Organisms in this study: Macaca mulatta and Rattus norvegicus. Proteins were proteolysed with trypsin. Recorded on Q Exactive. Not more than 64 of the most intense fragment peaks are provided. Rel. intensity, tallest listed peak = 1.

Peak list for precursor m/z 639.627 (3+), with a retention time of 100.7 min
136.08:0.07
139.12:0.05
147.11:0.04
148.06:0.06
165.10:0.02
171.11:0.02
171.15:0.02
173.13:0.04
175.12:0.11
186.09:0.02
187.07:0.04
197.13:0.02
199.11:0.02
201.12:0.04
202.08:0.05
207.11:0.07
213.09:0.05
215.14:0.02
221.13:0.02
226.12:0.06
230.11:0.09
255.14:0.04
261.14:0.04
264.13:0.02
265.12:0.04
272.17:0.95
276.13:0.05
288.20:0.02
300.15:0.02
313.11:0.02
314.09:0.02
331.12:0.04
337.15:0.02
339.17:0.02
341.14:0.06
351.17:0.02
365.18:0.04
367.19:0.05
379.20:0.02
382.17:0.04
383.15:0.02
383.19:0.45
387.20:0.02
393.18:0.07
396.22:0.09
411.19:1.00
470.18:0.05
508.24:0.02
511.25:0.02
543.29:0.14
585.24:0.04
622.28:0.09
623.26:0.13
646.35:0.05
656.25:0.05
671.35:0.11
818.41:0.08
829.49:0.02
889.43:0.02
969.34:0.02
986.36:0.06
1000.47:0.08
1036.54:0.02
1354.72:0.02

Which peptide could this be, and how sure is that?
NSEPQDEGELFQGVDPR (high)

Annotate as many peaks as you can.
mz,ion
175.12,y1
202.08,b2
255.14,y2-NH3
272.17,y2
300.15,int GEL
313.11,b3-H2O
314.09,b3-NH3
331.12,b3
341.14,int PQD
387.20,y3
470.18,int EPQD
543.29,y5
656.25,int PQDEGE
671.35,y6
818.41,y7
969.34,b9-NH3
986.36,b9

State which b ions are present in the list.
b2, b3 and b9.

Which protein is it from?
VGF nerve growth factor inducible (VGF, F6QHR1, Macaca mulatta), residues 64 to 80; number of other genes with the same peptide: 1.